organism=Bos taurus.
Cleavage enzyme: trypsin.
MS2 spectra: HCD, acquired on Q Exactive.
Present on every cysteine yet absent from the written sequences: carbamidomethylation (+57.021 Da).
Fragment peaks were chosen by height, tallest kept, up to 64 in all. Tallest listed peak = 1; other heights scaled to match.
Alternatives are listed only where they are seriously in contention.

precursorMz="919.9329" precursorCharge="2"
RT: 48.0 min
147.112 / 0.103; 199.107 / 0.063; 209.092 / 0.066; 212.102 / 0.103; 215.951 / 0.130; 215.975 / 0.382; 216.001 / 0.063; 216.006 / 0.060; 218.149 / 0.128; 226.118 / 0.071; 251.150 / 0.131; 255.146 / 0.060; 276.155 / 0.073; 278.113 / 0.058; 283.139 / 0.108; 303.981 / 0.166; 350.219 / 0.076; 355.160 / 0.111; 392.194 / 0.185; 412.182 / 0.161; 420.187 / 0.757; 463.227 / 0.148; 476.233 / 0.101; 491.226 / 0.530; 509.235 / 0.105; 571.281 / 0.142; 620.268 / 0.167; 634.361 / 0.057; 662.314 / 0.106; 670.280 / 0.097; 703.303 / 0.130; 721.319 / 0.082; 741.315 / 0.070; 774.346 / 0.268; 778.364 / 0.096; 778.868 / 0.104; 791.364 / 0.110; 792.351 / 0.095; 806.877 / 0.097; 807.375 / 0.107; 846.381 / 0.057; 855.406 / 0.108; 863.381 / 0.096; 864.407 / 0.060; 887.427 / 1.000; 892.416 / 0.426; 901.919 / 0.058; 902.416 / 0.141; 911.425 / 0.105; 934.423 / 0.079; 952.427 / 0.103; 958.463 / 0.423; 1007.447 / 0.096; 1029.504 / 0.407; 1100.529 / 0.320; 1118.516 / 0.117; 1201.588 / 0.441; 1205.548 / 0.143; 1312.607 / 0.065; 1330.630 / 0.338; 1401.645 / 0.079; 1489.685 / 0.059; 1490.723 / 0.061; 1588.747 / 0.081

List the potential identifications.
EPGPGAETAAAPQWEEAK, very strong, 99%

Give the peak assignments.
ion	m/z
y7+	887.427
b5-H2O+	420.187
b6-H2O+	491.226
y11+	1201.588
y8+	958.463
y9+	1029.504
y12+	1330.630
y10+	1100.529
b7-H2O+	620.268
y2+	218.149
PGAE internal	355.160
GPGA internal	283.139
y17++	855.406
y16++ isotope	807.375
y5+	662.314
b6+	509.235
parent-NH3++	911.425
y15++ isotope	778.868
b11+	952.427
y1+	147.112
GPG internal	212.102
y4+	476.233
y16++	806.877
PQWEE internal	670.280
y15++	778.364
b10-H2O+	863.381
b9-H2O+	792.351
b8-H2O+	721.319
b11-H2O+	934.423
y13+	1401.645
PQ internal	226.118
PQWEEA internal	741.315
b2-H2O+	209.092
y12-H2O+	1312.607
a2+	199.107

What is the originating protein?
5'-nucleotidase, cytosolic IA (NT5C1A, E1BF39), residues 11 to 28.

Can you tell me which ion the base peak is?
mz=887.427; ion=y7+; description=the last 7 residues (PQWEEAK), charge 1+